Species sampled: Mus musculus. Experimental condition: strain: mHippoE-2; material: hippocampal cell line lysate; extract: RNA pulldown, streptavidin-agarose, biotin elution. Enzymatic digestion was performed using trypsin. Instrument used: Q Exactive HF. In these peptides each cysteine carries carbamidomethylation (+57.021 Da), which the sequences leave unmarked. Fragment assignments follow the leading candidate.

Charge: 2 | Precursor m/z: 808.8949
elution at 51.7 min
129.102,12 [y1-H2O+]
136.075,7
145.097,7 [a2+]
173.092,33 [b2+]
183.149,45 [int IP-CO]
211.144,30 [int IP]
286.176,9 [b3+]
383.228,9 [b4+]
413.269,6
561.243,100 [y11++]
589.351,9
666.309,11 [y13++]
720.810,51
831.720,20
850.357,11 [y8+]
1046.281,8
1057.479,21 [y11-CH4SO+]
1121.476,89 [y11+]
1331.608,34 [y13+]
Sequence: TAIPLPSSPEADM(ox)SGK
Assignment confidence: 0.90
Calculated monoisotopic mass: 1615.7763 Da | Precursor error: -0.7 ppm | Explained intensity: 80% | Bond coverage: 5 of 15 | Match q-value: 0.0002 | Taxon: Mus musculus | Precursor neutral mass: 1615.775 Da